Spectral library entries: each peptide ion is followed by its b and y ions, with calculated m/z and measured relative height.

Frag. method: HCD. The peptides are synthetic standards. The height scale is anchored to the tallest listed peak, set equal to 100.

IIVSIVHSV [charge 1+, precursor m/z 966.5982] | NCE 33
#1 205.118 <14> (y2)
#2 227.175 <63> (b2)
#3 326.244 <34> (b3)
#4 342.177 <100> (y3)
#5 413.276 <54> (b4)
#6 441.246 <20> (y4)
#7 526.360 <16> (b5)
#8 625.428 <6> (b6)
#9 641.362 <12> (y6)
#10 740.430 <14> (y7)
#11 762.487 <4> (b7)

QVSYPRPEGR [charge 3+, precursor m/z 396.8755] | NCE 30
#1 175.119 <4> (y1)
#2 228.134 <2> (b2)
#3 229.622 <2> (y4++)
#4 232.140 <14> (y2)
#5 307.672 <2> (y5++)
#6 356.198 <69> (y6++)
#7 361.183 <1> (y3)
#8 437.730 <14> (y7++)
#9 458.236 <18> (y4)
#10 481.246 <100> (y8++)
#11 507.754 <2> (b9++)
#12 530.780 <9> (y9++)
#13 711.390 <1> (y6)

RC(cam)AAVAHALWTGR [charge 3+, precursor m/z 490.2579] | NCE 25
#1 175.119 <4> (y1)
#2 230.110 <1> (b4++)
#3 232.140 <2> (y2)
#4 279.644 <1> (b5++)
#5 315.163 <2> (b6++)
#6 316.679 <1> (y5++)
#7 333.188 <10> (y3)
#8 383.693 <100> (b7++)
#9 419.211 <100> (b8++)
#10 420.727 <38> (y7++)
#11 456.246 <7> (y8++)
#12 459.213 <6> (b4)
#13 475.753 <38> (b9++)
#14 505.780 <1> (y9++)
#15 519.267 <53> (y4)
#16 541.299 <1> (y10++)
#17 558.282 <15> (b5)
#18 568.793 <4> (b10++)
#19 576.817 <1> (y11++)
#20 619.317 <2> (b11++)
#21 629.319 <75> (b6)
#22 632.352 <63> (y5)
#23 647.827 <2> (b12++)
#24 656.833 <3> (y12++)
#25 703.389 <68> (y6)
#26 766.378 <2> (b7)
#27 837.415 <1> (b8)
#28 840.448 <7> (y7)
#29 911.485 <2> (y8)

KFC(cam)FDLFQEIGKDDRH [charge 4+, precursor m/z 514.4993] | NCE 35
#1 156.077 <100> (y1)
#2 271.620 <1> (y4++)
#3 276.171 <2> (b2)
#4 312.178 <7> (y2)
#5 335.667 <3> (y5++)
#6 349.652 <1> (b5++)
#7 364.178 <10> (y6++)
#8 415.539 <1> (y10+++)
#9 420.720 <11> (y7++)
#10 427.205 <20> (y3)
#11 436.201 <11> (b3)
#12 485.241 <9> (y8++)
#13 542.232 <20> (y4)
#14 549.270 <16> (y9++)
#15 583.270 <8> (b4)
#16 622.805 <23> (y10++)
#17 670.327 <5> (y5)
#18 679.347 <5> (y11++)
#19 698.297 <31> (b5)
#20 727.348 <19> (y6)
#21 736.860 <2> (y12++)
#22 811.381 <17> (b6)
#23 840.432 <6> (y7)
#24 958.449 <2> (b7)
#25 969.475 <3> (y8)
#26 1097.533 <1> (y9)

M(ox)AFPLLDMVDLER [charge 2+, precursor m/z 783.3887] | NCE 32
#1 175.119 <11> (y1)
#2 219.080 <41> (b2)
#3 304.162 <2> (y2)
#4 366.148 <55> (b3)
#5 417.246 <12> (y3)
#6 532.273 <2> (y4)
#7 600.818 <10> (y10++)
#8 631.341 <4> (y5)
#9 674.352 <8> (y11++)
#10 762.381 <12> (y6)
#11 877.408 <19> (y7)
#12 990.492 <17> (y8)
#13 1103.577 <8> (y9)
#14 1200.629 <100> (y10)
#15 1347.698 <8> (y11)
#16 1418.735 <3> (y12)

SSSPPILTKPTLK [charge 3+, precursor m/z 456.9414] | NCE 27
#1 147.113 <4> (y1)
#2 175.071 <22> (b2)
#3 229.652 <2> (y4++)
#4 260.197 <1> (y2)
#5 262.103 <1> (b3)
#6 293.700 <1> (y5++)
#7 344.224 <1> (y6++)
#8 359.156 <1> (b4)
#9 361.245 <1> (y3)
#10 400.766 <2> (y7++)
#11 456.209 <1> (b5)
#12 457.308 <3> (y8++)
#13 458.297 <10> (y4)
#14 505.834 <47> (y9++)
#15 554.360 <100> (y10++)
#16 569.293 <1> (b6)
#17 586.392 <3> (y5)
#18 597.876 <34> (y11++)
#19 641.392 <4> (y12++)
#20 682.377 <1> (b7)
#21 687.440 <8> (y6)
#22 800.524 <9> (y7)
#23 913.608 <3> (y8)
#24 1010.661 <17> (y9)
#25 1107.714 <1> (y10)

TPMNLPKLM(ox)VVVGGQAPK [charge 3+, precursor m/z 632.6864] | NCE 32
#1 147.113 <46> (y1)
#2 199.108 <31> (b2)
#3 244.166 <91> (y2)
#4 315.203 <15> (y3)
#5 443.261 <5> (y4)
#6 444.191 <9> (b4)
#7 500.283 <16> (y5)
#8 501.276 <3> (y10++)
#9 521.775 <10> (b9++)
#10 557.304 <100> (y6)
#11 557.818 <11> (y11++)
#12 571.309 <14> (b10++)
#13 620.843 <7> (b11++)
#14 621.866 <7> (y12++)
#15 656.373 <98> (y7)
#16 670.392 <64> (y13++)
#17 726.934 <12> (y14++)
#18 755.441 <60> (y8)
#19 783.955 <24> (y15++)
#20 849.476 <41> (y16++)
#21 854.509 <27> (y9)
#22 1001.545 <11> (y10)
#23 1042.542 <10> (b9)
#24 1114.629 <5> (y11)
#25 1141.611 <7> (b10)
#26 1339.748 <5> (b12)

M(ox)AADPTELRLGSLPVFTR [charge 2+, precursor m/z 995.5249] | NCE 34
#1 175.119 <4> (y1)
#2 219.080 <1> (b2)
#3 423.235 <2> (y3)
#4 619.356 <3> (y5)
#5 629.885 <7> (y11++)
#6 694.406 <2> (y12++)
#7 793.457 <100> (y14++)
#8 876.494 <4> (y8)
#9 922.007 <3> (y17++)
#10 989.578 <3> (y9)

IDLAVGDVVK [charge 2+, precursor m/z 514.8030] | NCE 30
#1 147.113 <6> (y1)
#2 229.118 <76> (b2)
#3 246.181 <9> (y2)
#4 308.687 <1> (y6++)
#5 342.202 <28> (b3)
#6 344.205 <1> (y7++)
#7 345.250 <9> (y3)
#8 400.747 <7> (y8++)
#9 413.239 <11> (b4)
#10 460.277 <4> (y4)
#11 512.308 <2> (b5)
#12 517.298 <55> (y5)
#13 616.366 <93> (y6)
#14 684.356 <1> (b7)
#15 687.404 <100> (y7)
#16 783.425 <1> (b8)
#17 800.488 <94> (y8)
#18 915.515 <77> (y9)

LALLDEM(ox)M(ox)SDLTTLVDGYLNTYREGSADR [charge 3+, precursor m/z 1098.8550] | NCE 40
#1 175.119 <50> (y1)
#2 181.095 <2> (y3++)
#3 185.128 <41> (b2)
#4 290.146 <3> (y2)
#5 298.213 <20> (b3)
#6 361.183 <6> (y3)
#7 505.237 <10> (y5)
#8 634.279 <4> (y6)
#9 641.313 <4> (y11++)
#10 722.844 <4> (y12++)
#11 751.355 <100> (y13++)
#12 808.869 <8> (y14++)
#13 858.403 <8> (y15++)
#14 914.945 <7> (y16++)
#15 965.469 <9> (y17++)
#16 1015.993 <9> (y18++)
#17 1072.535 <16> (y19++)
#18 1130.048 <5> (y20++)
#19 1151.496 <3> (b10)
#20 1173.564 <4> (y21++)
#21 1264.580 <4> (b11)
#22 1442.634 <3> (y25++)
#23 1501.703 <3> (y13)

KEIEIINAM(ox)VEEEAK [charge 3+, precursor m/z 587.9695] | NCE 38
#1 147.113 <26> (y1)
#2 218.150 <48> (y2)
#3 258.145 <19> (b2)
#4 347.193 <17> (y3)
#5 371.229 <31> (b3)
#6 420.745 <2> (b7++)
#7 426.194 <2> (y7++)
#8 456.263 <5> (b8++)
#9 476.235 <30> (y4)
#10 500.271 <30> (b4)
#11 605.278 <53> (y5)
#12 613.356 <100> (b5)
#13 704.346 <61> (y6)
#14 726.440 <28> (b6)
#15 840.483 <16> (b7)
#16 851.382 <14> (y7)
#17 911.520 <14> (b8)
#18 922.419 <6> (y8)
#19 1036.462 <5> (y9)

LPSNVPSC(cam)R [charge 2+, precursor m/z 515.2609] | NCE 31
#1 175.119 <16> (y1)
#2 211.144 <12> (b2)
#3 260.121 <3> (y4++)
#4 298.176 <4> (b3)
#5 412.219 <8> (b4)
#6 458.719 <84> (y8++)
#7 511.287 <11> (b5)
#8 519.234 <100> (y4)
#9 608.340 <3> (b6)
#10 618.303 <14> (y5)
#11 732.346 <18> (y6)
#12 819.378 <45> (y7)
#13 916.431 <11> (y8)

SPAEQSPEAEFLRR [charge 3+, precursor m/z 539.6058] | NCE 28
#1 175.119 <3> (y1)
#2 185.092 <20> (b2)
#3 256.129 <12> (b3)
#4 296.190 <2> (y4++)
#5 331.220 <1> (y2)
#6 385.172 <8> (b4)
#7 396.230 <6> (y6++)
#8 444.304 <1> (y3)
#9 460.751 <1> (y7++)
#10 509.277 <15> (y8++)
#11 513.230 <3> (b5)
#12 552.793 <33> (y9++)
#13 591.373 <1> (y4)
#14 600.262 <1> (b6)
#15 616.823 <45> (y10++)
#16 681.344 <54> (y11++)
#17 716.863 <100> (y12++)
#18 720.415 <1> (y5)
#19 721.849 <2> (b13++)
#20 765.389 <5> (y13++)
#21 791.452 <1> (y6)
#22 826.358 <1> (b8)
#23 1017.548 <1> (y8)
#24 1026.438 <1> (b10)

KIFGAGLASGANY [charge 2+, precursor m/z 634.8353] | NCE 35
#1 182.081 <100> (y1)
#2 242.186 <22> (b2)
#3 296.124 <50> (y2)
#4 389.255 <10> (b3)
#5 517.313 <19> (b5)
#6 574.335 <24> (b6)
#7 687.419 <47> (b7)
#8 758.456 <36> (b8)
#9 845.488 <17> (b9)
#10 902.509 <31> (b10)
#11 973.547 <33> (b11)
#12 1087.589 <15> (b12)